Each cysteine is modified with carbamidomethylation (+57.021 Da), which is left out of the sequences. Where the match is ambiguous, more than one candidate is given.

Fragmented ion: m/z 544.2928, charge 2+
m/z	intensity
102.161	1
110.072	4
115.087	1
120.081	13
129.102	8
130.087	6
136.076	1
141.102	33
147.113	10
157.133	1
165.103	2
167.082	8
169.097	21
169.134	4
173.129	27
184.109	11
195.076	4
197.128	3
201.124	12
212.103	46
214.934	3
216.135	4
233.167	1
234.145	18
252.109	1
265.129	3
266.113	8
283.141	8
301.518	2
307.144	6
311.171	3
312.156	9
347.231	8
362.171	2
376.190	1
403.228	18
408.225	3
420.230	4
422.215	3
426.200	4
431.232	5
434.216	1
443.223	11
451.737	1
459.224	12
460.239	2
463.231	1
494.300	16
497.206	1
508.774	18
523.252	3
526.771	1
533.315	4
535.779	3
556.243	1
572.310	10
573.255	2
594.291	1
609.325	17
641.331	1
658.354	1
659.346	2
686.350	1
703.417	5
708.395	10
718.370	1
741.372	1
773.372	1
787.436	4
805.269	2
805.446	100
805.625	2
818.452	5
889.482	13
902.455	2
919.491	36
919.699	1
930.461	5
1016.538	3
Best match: APNPVDFLSK
Probability: 99%
Modified residues: none | Formula: C50H78N12O15 | Calculated monoisotopic mass: 1086.5710 Da | Precursor mass error: +0.1 ppm | Backbone bonds with an ion: 9 of 9 | Protein match: pre-rRNA 2'-O-ribose RNA methyltransferase FTSJ3 (FTSJ3, Q5ZKM1) | Protein positions: 260-269 | Taxon: Gallus gallus | Order not shown by the fragments: none
Peaks accounted for: immonium F (120.08), y1-H2O (129.10), y1-NH3 (130.09), a2 (141.10), y1 (147.11), b2 (169.10), int(PV-CO) (169.13), int(LS-CO) (173.13), int(PN-CO) (184.11), int(PV) (197.13), int(LS) (201.12), int(PN) (212.10), y2-H2O (216.14), y2 (234.15), b3-H2O (265.13), b3-NH3 (266.11), b3 (283.14), int(NPV) (311.17), int(PVD) (312.16), y3 (347.23), int(VDF) (362.17), int(DFL) (376.19), y7++ (403.23), int(PNPV) (408.23), int(NPVD) (426.20), y8-NH3++ (451.74), int(PVDF) (459.22), y4 (494.30), y9++ (508.77), int(PNPVD) (523.25), prec-NH3++ (535.78), int(PVDFL) (572.31), b6 (594.29), y5 (609.33), int(PVDFLS) (659.35), y6 (708.40), y7-H2O (787.44), y7 (805.45), y8-NH3 (902.46), y8 (919.49), y9 (1016.54)

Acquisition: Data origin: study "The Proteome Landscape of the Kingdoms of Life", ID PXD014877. Sample details: organism: Gallus gallus; fraction: high-pH fraction 7. Digest: trypsin. Recorded with HCD fragmentation (instrument: Q Exactive).